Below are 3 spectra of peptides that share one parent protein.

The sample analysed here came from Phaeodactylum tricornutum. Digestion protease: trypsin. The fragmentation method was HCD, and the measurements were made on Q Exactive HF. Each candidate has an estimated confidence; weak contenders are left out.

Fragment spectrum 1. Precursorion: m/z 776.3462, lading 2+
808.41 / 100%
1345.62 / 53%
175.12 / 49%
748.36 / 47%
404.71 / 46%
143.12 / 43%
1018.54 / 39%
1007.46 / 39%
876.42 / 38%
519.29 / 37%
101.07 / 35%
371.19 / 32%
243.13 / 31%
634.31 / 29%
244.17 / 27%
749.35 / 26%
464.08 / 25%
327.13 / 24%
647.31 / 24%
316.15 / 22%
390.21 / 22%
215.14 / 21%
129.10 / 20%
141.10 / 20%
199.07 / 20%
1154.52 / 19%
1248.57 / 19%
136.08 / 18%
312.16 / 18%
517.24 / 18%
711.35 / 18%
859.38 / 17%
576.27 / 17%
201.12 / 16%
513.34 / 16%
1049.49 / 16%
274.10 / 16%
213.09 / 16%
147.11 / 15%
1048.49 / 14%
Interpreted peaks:
175.12 → y1
390.21 → y4
576.27 → y6
647.31 → y7
748.36 → y8
876.42 → y9
1007.46 → y10
1154.52 → y11
859.38 → y9-NH3
141.10 → a2
274.10 → GES internal
327.13 → PDN internal
101.07 → imm(Q)
Sequence: APDNFMQTAGESGAR
Match probability: 99%

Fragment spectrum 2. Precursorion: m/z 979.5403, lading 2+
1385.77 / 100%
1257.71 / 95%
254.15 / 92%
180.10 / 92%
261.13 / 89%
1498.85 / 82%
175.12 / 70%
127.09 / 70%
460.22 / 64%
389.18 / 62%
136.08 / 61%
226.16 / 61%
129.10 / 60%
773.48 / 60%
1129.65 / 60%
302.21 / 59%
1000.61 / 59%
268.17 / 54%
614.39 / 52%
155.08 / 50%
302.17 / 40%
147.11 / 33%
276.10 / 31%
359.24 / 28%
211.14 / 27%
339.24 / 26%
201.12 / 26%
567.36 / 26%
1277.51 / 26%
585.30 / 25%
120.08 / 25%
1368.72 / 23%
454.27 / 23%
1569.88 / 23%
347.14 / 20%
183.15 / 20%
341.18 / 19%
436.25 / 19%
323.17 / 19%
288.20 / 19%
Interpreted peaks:
175.12 → y1
288.20 → y2
359.24 → y3
773.48 → y7
1000.61 → y9
1129.65 → y10
1257.71 → y11
1385.77 → y12
1498.85 → y13
1569.88 → y14
261.13 → b2
389.18 → b3
460.22 → b4
1368.72 → y12-NH3
276.10 → M(+15.99)Q internal
302.17 → STL internal
347.14 → M(+15.99)QA internal
Sequence: IM(+15.99)QALQQEQVSTLLALR
Match probability: 99%

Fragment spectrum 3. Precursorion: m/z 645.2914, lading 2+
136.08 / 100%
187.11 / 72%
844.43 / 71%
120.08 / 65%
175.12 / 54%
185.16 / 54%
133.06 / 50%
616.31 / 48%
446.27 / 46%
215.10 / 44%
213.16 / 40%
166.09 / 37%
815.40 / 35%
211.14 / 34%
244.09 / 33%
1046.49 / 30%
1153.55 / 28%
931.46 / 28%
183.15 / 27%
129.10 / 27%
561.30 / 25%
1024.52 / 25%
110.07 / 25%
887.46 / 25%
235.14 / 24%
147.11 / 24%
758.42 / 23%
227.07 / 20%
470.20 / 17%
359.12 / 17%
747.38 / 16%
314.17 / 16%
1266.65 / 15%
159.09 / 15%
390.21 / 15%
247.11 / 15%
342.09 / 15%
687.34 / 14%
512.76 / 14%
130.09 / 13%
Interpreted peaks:
175.12 → y1
446.27 → y4
561.30 → y5
747.38 → y6
844.43 → y7
931.46 → y8
1046.49 → y9
244.09 → b2
359.12 → b3
227.07 → b2-NH3
342.09 → b3-NH3
470.20 → PWDA internal
159.09 → imm(W)
Sequence: DQDSPWDAISR
Match probability: 99%

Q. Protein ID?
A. Uncharacterized protein (PHATR_46709, B5Y3J3).

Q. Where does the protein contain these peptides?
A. IMQALQQEQVSTLLALR (165-181), DQDSPWDAISR (342-352), APDNFMQTAGESGAR (536-550).

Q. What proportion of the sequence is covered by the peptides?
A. 43 of 948 amino acid residues (5%).